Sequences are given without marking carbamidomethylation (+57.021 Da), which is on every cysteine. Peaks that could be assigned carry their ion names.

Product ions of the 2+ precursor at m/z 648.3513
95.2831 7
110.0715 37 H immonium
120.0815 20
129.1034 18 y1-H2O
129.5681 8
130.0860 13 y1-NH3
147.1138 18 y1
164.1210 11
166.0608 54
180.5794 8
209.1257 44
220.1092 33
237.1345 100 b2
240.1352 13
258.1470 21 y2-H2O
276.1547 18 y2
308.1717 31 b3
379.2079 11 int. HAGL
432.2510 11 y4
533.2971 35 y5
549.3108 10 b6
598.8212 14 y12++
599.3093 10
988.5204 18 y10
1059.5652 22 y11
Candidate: VHAGLAVDTGVEK
How sure: confident
Matched intensity: 65%; Source protein: Ribonuclease J (rnj, A0A0H2ZMS9); Observed mass: 1294.688 Da; Order not fixed by the main ion series: G4-A6, V7-D8, G10-V11

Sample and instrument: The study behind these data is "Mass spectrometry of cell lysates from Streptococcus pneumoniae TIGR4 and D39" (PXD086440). Species listed for the study: Streptococcus pneumoniae TIGR4 and Streptococcus pneumoniae D39. Sample details: strain: TIGR4; genotype: wild type; material: cell lysate; extract: size-exclusion fractions 4-5, >10 kDa, SDS-PAGE band. The protein sample was treated with trypsin for digestion. Measurements were performed with Q Exactive HF as the instrument.